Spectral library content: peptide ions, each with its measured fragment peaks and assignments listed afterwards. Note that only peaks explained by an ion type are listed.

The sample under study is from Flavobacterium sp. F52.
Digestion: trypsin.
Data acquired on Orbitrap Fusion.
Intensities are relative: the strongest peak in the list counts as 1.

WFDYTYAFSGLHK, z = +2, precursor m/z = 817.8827
284.172(0.10) y2
306.160(0.43) a2
334.151(0.14) b2
380.142(0.08) internal-DYT
449.178(0.36) b3
541.310(0.21) y5
651.308(0.12) y11++
671.349(0.07) y6-NH3
688.376(0.51) y6
695.278(0.19) b5-H2O
724.836(0.13) y12++
759.414(0.54) y7
809.373(0.88) precursor-NH3++
876.352(0.08) b6
922.475(1.00) y8
1023.520(0.29) y9
1186.594(0.10) y10
1301.622(0.11) y11
Estimated probability: 99%

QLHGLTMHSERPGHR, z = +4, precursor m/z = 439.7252
272.160(0.12) internal-GLT
308.173(0.13) internal-LHG
311.680(0.08) y5++
361.197(0.12) b3-H2O
362.184(0.22) b3-NH3
369.199(0.07) y3
376.200(0.25) y6++
379.440(0.08) y13++++
391.206(0.23) b7++
403.196(0.09) y10+++
409.217(0.13) internal-HGLT
411.206(0.09) y7-NH3++
418.220(0.23) b4-H2O
419.203(0.36) b4-NH3
419.716(0.83) y7++
449.227(0.24) y4-NH3
466.249(0.83) y4
479.239(0.20) y8-H2O++
479.728(0.39) y8-NH3++
488.245(1.00) y8++
494.237(0.08) b9-H2O++
505.581(0.33) y13+++
510.240(0.10) internal-HSER
532.286(0.35) b5-NH3
545.259(0.16) y9-NH3++
553.766(0.43) y9++
595.284(0.14) y10-H2O++
604.289(0.62) y10++
605.325(0.27) y5-NH3
632.353(0.08) b6-H2O
633.334(0.08) b6-NH3
652.318(0.10) y11-NH3++
660.830(0.11) y11++
680.832(0.15) y12-NH3++
689.340(0.82) y12++
734.367(0.17) y6-NH3
821.398(0.64) y7-NH3
958.461(0.09) y8-NH3
Estimated probability: 99%

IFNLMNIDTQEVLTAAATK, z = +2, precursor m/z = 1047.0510
230.150(0.10) y2-H2O
262.118(0.12) internal-FN
319.197(0.45) y3
375.201(0.99) b3
390.232(0.24) y4
460.290(0.22) a4
461.273(0.36) y5
488.284(1.00) b4
562.316(0.59) y6
591.331(0.09) a5
602.302(0.14) b5-NH3
619.326(0.42) b5
675.402(0.64) y7
716.341(0.12) b6-NH3
733.371(0.41) b6
818.451(0.15) a7
829.423(0.23) b7-NH3
846.445(0.79) b7
850.947(0.10) y16-H2O++
903.511(0.29) y9
916.967(0.28) y17++
1038.043(0.30) precursor-H2O++
1038.544(0.67) precursor-H2O++ iso1
1247.643(0.31) y12
Estimated probability: 99%